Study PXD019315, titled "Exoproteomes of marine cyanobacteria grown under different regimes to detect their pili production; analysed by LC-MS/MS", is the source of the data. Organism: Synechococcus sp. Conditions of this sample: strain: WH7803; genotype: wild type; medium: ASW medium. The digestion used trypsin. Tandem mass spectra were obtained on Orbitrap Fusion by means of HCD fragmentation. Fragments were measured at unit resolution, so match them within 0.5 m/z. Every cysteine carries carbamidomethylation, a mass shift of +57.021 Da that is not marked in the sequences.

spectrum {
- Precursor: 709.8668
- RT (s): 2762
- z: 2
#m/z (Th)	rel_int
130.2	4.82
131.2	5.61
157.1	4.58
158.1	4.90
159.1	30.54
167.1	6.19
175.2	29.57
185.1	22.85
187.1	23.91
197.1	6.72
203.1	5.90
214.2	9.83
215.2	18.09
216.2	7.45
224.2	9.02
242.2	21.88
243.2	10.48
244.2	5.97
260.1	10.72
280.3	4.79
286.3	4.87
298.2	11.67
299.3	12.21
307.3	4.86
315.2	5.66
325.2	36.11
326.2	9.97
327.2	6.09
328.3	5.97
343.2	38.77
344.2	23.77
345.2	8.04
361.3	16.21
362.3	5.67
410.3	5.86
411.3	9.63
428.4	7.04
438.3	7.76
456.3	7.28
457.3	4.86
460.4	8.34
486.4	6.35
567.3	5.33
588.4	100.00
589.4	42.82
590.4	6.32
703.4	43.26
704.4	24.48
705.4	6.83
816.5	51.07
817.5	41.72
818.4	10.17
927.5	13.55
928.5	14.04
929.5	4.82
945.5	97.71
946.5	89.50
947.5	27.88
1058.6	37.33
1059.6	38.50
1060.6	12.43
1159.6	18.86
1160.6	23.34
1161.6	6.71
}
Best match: TGTTIELDGAVWR
Conf.: uncertain
Not ruled out: TGTTIEIDGAVWR, uncertain
Fragment ions, taking the likeliest candidate:
a(2): 131.2
y(1)-H2O: 157.1
y(1)-NH3: 158.1
y(1): 175.2
b(3)-H2O: 242.2
b(3): 260.1
b(4)-H2O or y(2)-H2O: 343.2
y(2) or b(4): 361.3
b(5)-H2O: 456.3
y(3): 460.4
y(5): 588.4
y(5) iso1: 589.4
y(6): 703.4
y(6) iso1: 704.4
y(7): 816.5
y(8)-H2O: 927.5
y(8)-NH3: 928.5
y(8)-NH3 iso1: 929.5
y(8): 945.5
y(9): 1058.6
y(10): 1159.6